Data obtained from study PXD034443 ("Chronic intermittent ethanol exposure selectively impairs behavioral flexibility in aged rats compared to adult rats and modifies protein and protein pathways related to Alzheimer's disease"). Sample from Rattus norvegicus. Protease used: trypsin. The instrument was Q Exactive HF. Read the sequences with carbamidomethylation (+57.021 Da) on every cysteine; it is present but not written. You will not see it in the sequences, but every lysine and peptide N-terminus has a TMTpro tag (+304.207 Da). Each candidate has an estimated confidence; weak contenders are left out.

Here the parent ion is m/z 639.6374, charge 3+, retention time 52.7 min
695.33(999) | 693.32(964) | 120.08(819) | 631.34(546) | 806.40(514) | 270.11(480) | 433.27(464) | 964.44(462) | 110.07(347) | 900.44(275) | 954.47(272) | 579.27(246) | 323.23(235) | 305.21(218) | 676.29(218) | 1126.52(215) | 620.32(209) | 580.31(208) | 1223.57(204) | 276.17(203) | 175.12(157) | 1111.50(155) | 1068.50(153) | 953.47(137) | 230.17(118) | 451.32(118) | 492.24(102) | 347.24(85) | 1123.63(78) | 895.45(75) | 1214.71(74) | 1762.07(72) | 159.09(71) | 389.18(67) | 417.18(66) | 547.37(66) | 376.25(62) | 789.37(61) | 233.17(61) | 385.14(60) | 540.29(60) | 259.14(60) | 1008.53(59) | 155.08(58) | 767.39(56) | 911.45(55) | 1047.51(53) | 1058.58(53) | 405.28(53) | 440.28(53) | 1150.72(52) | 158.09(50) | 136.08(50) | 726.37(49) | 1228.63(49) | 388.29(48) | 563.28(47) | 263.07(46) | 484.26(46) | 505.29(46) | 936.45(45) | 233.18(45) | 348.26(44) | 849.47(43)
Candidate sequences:
#1 QM[Oxidation]DPGDFINSSETR | 99%
Molecular formula: C73[13C]7H126N20[15N]2O30S
Mass error: -0.1 ppm
Bonds covered: 11 of 13
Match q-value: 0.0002
Protein's organism: Rattus norvegicus
Assignments:
695.33(999) b3 | 693.32(964) y6 | 120.08(819) F immonium | 631.34(546) b3-CH4SO | 806.40(514) y7 | 270.11(480) internal DPG | 433.27(464) b1 | 964.44(462) b6 | 110.07(347) none | 900.44(275) b6-CH4SO | 954.47(272) none | 579.27(246) y5 | 323.23(235) none | 305.21(218) whole tag | 676.29(218) y6-NH3 | 1126.52(215) none | 620.32(209) none | 580.31(208) b2 | 1223.57(204) none | 276.17(203) y2 | 175.12(157) y1 | 1111.50(155) b7 | 1068.50(153) y9 | 953.47(137) y8 | 230.17(118) none | 451.32(118) none | 492.24(102) y4 | 347.24(85) none | 1123.63(78) none | 895.45(75) none | 1214.71(74) none | 1762.07(72) none | 159.09(71) none | 389.18(67) none | 417.18(66) internal PGDF | 547.37(66) none | 376.25(62) none | 789.37(61) y7-NH3 | 233.17(61) none | 385.14(60) internal DPGD | 540.29(60) none | 259.14(60) y2-NH3 | 1008.53(59) none | 155.08(58) internal PG | 767.39(56) none | 911.45(55) none | 1047.51(53) b7-CH4SO | 1058.58(53) none | 405.28(53) a1 | 440.28(53) none | 1150.72(52) none | 158.09(50) y1-NH3 | 136.08(50) none | 726.37(49) none | 1228.63(49) none | 388.29(48) none | 563.28(47) b2-NH3 | 263.07(46) internal M[Oxidation]D | 484.26(46) none | 505.29(46) none | 936.45(45) y8-NH3 | 233.18(45) none | 348.26(44) none | 849.47(43) none